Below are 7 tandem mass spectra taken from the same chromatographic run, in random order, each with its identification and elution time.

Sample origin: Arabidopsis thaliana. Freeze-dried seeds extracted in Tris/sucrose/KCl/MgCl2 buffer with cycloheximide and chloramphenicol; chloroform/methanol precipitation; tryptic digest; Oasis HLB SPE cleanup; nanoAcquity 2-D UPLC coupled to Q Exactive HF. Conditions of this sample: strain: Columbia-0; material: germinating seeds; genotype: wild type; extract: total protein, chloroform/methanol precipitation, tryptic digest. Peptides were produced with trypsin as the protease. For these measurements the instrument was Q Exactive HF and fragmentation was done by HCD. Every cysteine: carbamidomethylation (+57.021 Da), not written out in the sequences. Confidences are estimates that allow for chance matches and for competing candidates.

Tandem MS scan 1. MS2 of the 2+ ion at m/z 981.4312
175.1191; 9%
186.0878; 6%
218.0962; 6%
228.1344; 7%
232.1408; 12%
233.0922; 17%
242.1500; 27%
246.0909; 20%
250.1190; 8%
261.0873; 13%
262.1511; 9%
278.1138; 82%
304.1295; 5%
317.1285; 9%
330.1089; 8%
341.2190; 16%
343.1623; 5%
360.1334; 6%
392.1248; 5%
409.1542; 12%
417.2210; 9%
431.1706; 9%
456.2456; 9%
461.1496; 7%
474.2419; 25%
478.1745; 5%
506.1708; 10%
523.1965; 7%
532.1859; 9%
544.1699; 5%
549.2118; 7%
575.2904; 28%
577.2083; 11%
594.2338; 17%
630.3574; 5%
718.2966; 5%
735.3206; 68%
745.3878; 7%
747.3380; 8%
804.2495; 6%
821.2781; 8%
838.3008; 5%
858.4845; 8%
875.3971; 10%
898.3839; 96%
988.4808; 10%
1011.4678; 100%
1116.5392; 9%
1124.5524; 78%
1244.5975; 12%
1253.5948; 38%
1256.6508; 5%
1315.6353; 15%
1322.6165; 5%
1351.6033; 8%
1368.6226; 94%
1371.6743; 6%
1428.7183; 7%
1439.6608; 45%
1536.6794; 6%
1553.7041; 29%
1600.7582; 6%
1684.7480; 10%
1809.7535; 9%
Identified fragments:
175.1191 → y1
232.1408 → y2
417.2210 → y4
474.2419 → y5
575.2904 → y6
735.3206 → y7
898.3839 → y8
1011.4678 → y9
1124.5524 → y10
1253.5948 → y11
1368.6226 → y12
1439.6608 → y13
1553.7041 → y14
1684.7480 → y15
278.1138 → b2
409.1542 → b3
523.1965 → b4
594.2338 → b5
838.3008 → b7
718.2966 → y7-NH3
1351.6033 → y12-NH3
1536.6794 → y14-NH3
261.0873 → b2-NH3
392.1248 → b3-NH3
506.1708 → b4-NH3
577.2083 → b5-NH3
821.2781 → b7-NH3
250.1190 → a2
186.0878 → internal NA
218.0962 → internal NM-CO
246.0909 → internal NM
317.1285 → internal MNA
360.1334 → internal NMN
431.1706 → internal NMNA
Shortlist: {"YNMNAN[+0.9840]EILYCTGGQGR": "99%"}
Eluted at 30.0 min

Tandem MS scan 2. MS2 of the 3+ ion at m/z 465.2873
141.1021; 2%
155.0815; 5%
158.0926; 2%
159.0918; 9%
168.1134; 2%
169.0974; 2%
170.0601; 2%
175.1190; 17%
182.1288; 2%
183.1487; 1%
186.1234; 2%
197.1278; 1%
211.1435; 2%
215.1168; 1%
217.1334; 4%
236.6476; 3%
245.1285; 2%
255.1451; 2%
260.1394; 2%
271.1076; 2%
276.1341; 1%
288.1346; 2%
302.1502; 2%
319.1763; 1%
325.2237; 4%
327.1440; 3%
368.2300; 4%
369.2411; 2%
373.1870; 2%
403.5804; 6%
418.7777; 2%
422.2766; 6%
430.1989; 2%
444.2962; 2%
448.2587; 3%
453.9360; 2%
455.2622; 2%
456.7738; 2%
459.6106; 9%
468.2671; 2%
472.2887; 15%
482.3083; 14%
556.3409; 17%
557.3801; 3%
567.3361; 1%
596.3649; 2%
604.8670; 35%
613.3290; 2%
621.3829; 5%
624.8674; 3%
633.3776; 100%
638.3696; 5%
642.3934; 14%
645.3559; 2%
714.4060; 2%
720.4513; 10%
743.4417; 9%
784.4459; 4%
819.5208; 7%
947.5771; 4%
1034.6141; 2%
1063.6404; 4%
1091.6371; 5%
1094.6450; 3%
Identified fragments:
175.1190 → y1
482.3083 → y4
369.2411 → y6++
418.7777 → y7++
556.3409 → y9++
604.8670 → y10++
403.5804 → y10+++
633.3776 → y11++
186.1234 → b2
456.7738 → b8++
158.0926 → y1-NH3
368.2300 → y3-NH3
621.3829 → y5-NH3
720.4513 → y6-NH3
819.5208 → y7-NH3
947.5771 → y8-NH3
1094.6450 → y9-NH3
624.8674 → y11-NH3++
168.1134 → b2-H2O
169.0974 → b2-NH3
448.2587 → b8-NH3++
459.6106 → parent-NH3+++
155.0815 → internal GP
183.1487 → internal PL-CO
211.1435 → internal PL
217.1334 → internal PF-CO
245.1285 → internal PF
276.1341 → internal FQ
302.1502 → internal GPF
373.1870 → internal PFQ
Shortlist: {"KGPFQVVRPPLR": "99%"}
Eluted at 23.8 min

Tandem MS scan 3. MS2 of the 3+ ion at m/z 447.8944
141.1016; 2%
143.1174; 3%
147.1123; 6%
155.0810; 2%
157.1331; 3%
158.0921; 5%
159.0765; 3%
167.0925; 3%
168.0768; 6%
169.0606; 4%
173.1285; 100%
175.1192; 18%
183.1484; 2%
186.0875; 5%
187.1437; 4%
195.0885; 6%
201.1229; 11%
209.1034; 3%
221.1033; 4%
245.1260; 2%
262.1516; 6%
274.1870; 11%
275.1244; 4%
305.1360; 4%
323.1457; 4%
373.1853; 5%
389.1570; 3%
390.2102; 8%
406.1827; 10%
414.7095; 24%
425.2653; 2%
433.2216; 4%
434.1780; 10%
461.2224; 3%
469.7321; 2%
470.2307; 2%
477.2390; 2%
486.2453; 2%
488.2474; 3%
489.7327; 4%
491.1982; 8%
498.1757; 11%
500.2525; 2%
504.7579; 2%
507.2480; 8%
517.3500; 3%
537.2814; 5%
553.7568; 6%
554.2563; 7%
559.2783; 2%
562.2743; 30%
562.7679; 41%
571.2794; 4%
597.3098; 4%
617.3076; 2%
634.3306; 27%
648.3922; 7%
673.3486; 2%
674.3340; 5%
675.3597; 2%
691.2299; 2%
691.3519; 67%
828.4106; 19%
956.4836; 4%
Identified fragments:
175.1192 → y1
262.1516 → y2
390.2102 → y3
537.2814 → y4
634.3306 → y5
691.3519 → y6
828.4106 → y7
414.7095 → y7++
507.2480 → y9++
571.2794 → y10++
201.1229 → b2
158.0921 → y1-NH3
245.1260 → y2-NH3
373.1853 → y3-NH3
617.3076 → y5-NH3
673.3486 → y6-H2O
469.7321 → y8-H2O++
470.2307 → y8-NH3++
562.2743 → y10-H2O++
562.7679 → y10-NH3++
173.1285 → a2
155.0810 → internal GP
167.0925 → internal HG-CO
186.0875 → internal QG
195.0885 → internal HG
323.1457 → internal GQH
Shortlist: {"SLQGQHGPFQSR": "99%"}
Eluted at 14.7 min

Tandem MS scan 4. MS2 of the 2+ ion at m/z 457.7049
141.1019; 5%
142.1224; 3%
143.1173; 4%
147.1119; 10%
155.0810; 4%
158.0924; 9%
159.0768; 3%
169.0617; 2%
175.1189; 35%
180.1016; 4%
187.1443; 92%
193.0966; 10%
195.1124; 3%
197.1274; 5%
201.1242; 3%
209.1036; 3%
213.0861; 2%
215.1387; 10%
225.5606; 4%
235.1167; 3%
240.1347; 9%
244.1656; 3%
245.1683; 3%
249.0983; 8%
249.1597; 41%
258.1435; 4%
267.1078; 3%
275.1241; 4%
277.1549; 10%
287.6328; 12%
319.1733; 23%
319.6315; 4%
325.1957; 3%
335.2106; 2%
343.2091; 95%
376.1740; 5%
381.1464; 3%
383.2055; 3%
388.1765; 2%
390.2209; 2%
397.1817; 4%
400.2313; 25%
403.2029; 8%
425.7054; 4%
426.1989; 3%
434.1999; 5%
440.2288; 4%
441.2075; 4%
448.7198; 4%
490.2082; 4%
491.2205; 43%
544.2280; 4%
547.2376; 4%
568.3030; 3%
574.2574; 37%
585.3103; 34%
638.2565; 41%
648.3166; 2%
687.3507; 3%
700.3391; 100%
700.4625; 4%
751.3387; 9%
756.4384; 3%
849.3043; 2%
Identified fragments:
175.1189 → y1
319.1733 → y3
434.1999 → y4
491.2205 → y5
638.2565 → y6
319.6315 → y6++
751.3387 → y7
376.1740 → y7++
277.1549 → b2
158.0924 → y1-NH3
574.2574 → y6-CH4SO
287.6328 → y6-CH4SO++
249.1597 → a2
425.7054 → parent-CH4SO++
Shortlist: {"YLM[+15.9949]GN[+0.9840]GSR": "99%"}
Eluted at 13.1 min

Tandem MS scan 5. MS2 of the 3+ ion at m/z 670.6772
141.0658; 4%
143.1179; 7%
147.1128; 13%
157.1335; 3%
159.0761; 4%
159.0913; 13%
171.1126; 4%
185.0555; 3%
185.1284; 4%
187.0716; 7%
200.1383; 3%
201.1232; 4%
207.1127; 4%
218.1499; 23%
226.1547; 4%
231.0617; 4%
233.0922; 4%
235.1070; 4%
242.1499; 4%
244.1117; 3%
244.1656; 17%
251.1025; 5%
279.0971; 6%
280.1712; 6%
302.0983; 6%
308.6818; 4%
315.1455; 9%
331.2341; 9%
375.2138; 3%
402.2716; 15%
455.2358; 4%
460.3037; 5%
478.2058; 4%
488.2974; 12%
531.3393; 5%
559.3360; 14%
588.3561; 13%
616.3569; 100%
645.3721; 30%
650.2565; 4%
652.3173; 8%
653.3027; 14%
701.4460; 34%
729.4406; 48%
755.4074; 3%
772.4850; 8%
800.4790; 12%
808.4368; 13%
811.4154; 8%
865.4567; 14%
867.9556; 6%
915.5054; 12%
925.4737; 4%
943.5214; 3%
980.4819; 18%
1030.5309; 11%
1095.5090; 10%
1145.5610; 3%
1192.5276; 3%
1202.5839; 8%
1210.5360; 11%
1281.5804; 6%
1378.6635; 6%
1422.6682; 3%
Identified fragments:
147.1128 → y1
218.1499 → y2
331.2341 → y3
402.2716 → y4
588.3561 → y5
645.3721 → y6
808.4368 → y7
865.4567 → y8
980.4819 → y9
1095.5090 → y10
1210.5360 → y11
1281.5804 → y12
375.2138 → b3
488.2974 → b4
559.3360 → b5
280.1712 → b5++
616.3569 → b6
308.6818 → b6++
729.4406 → b7
800.4790 → b8
915.5054 → b9
1030.5309 → b10
1145.5610 → b11
1202.5839 → b12
1422.6682 → b14
200.1383 → y2-H2O
201.1232 → y2-NH3
1192.5276 → y11-H2O
460.3037 → a4
531.3393 → a5
701.4460 → a7
772.4850 → a8
143.1179 → internal GI-CO
157.1335 → internal IA-CO
159.0761 → internal AD-CO
171.1126 → internal GI
185.1284 → internal IA
187.0716 → internal AD
231.0617 → internal DD
242.1499 → internal IAG
302.0983 → internal ADD
315.1455 → internal GWA
478.2058 → internal YGWA
159.0913 → Imm-W
Shortlist: {"RAFIAGIADDN[+0.9840]GYGWAIAK": "99%"}
Eluted at 43.5 min

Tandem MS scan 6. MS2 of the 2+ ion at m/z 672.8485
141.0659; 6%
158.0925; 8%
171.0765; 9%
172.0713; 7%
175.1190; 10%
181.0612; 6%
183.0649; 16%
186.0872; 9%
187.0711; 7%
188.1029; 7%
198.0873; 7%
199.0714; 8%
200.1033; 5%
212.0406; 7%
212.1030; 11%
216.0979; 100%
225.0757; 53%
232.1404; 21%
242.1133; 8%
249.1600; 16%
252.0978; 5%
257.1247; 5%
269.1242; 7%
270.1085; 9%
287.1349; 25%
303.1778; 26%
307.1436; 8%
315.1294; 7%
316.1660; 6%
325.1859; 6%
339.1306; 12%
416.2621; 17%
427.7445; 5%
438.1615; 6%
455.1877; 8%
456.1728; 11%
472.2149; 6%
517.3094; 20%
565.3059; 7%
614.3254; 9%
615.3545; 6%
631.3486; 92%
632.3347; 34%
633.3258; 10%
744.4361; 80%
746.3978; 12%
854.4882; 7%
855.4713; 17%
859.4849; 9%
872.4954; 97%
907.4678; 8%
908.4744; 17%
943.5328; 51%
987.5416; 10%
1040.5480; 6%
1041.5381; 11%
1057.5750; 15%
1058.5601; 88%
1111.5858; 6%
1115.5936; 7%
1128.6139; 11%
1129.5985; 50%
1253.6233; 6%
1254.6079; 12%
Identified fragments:
175.1190 → y1
232.1404 → y2
303.1778 → y3
416.2621 → y4
517.3094 → y5
631.3486 → y6
744.4361 → y7
872.4954 → y8
943.5328 → y9
1058.5601 → y10
1129.5985 → y11
565.3059 → y11++
216.0979 → b2
287.1349 → b3
158.0925 → y1-NH3
614.3254 → y6-NH3
854.4882 → y8-H2O
855.4713 → y8-NH3
427.7445 → y8-H2O++
1040.5480 → y10-H2O
1041.5381 → y10-NH3
1111.5858 → y11-H2O
198.0873 → b2-H2O
199.0714 → b2-NH3
269.1242 → b3-H2O
270.1085 → b3-NH3
455.1877 → b5-H2O
456.1728 → b5-NH3
188.1029 → a2
186.0872 → internal NA
187.0711 → internal AN[+0.9840]
200.1033 → internal AQ
315.1294 → internal N[+0.9840]AQ
Shortlist: {"TNAN[+0.9840]AQINTLAGR": "98%"}
Eluted at 19.4 min

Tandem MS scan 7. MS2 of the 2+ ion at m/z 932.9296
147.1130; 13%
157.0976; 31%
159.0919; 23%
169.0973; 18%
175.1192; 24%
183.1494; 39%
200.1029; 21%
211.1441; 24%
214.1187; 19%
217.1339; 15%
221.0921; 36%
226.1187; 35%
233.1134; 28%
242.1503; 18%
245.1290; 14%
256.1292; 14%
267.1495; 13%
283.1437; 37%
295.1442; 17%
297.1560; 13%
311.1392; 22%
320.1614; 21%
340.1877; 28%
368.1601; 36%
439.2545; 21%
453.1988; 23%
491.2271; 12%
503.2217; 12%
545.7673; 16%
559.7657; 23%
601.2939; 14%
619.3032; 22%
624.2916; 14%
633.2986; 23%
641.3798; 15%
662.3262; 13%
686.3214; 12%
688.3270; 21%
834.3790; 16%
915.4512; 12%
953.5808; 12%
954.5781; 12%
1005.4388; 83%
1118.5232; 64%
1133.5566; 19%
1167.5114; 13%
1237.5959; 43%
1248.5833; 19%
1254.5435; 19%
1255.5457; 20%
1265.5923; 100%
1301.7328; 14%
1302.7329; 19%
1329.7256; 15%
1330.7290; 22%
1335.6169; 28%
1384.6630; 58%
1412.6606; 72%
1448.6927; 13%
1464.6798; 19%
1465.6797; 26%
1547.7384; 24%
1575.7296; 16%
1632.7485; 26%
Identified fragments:
233.1134 → y2
453.1988 → y4
200.1029 → b2
686.3214 → b6
1005.4388 → b9
503.2217 → b9++
1118.5232 → b10
559.7657 → b10++
1265.5923 → b11
633.2986 → b11++
1412.6606 → b12
1575.7296 → b13
1632.7485 → b14
283.1437 → b3-H2O
624.2916 → b11-H2O++
1237.5959 → a11
1384.6630 → a12
1547.7384 → a13
320.1614 → internal YGV
368.1601 → internal FYG
Shortlist: {"AQTNDRFGDLFFYGVD": "99%"}
Eluted at 50.2 min